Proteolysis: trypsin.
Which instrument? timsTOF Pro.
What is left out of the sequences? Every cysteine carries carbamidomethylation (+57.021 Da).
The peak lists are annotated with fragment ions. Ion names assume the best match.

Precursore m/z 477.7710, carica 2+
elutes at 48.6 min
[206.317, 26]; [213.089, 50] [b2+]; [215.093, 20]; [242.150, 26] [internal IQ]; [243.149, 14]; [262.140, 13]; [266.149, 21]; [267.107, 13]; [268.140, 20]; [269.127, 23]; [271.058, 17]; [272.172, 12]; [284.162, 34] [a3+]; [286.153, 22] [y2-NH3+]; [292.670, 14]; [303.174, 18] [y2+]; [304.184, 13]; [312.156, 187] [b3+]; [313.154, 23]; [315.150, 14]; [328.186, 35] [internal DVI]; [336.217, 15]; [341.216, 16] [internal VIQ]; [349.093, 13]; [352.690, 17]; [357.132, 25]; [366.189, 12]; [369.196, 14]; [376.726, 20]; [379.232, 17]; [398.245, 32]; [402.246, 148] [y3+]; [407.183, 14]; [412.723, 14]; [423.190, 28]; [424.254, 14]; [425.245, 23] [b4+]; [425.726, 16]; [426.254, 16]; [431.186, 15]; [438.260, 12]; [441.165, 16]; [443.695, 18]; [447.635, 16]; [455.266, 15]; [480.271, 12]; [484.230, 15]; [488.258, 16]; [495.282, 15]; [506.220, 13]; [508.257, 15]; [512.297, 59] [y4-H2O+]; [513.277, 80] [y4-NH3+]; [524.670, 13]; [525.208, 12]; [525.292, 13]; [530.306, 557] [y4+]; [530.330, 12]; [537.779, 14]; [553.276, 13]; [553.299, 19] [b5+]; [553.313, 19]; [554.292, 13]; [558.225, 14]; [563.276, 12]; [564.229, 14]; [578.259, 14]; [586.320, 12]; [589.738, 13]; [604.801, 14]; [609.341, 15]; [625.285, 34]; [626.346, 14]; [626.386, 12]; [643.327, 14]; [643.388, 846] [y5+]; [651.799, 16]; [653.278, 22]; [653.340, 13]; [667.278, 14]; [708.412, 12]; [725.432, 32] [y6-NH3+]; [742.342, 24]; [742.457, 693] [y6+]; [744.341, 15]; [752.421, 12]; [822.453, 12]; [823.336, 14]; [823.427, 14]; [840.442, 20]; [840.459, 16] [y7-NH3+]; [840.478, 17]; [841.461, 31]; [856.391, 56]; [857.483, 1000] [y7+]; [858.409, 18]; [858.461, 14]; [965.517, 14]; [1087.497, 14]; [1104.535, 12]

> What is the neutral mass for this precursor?
That works out to 953.527 Da: (m/z − 1.00728) × 2.

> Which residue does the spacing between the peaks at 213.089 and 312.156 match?
Gap of 99.067 observed, consistent with residue mass 99.068 for valine (V).

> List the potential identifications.
* PDVIQVQR	almost certain

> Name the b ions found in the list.
b2, b3, b4 and b5.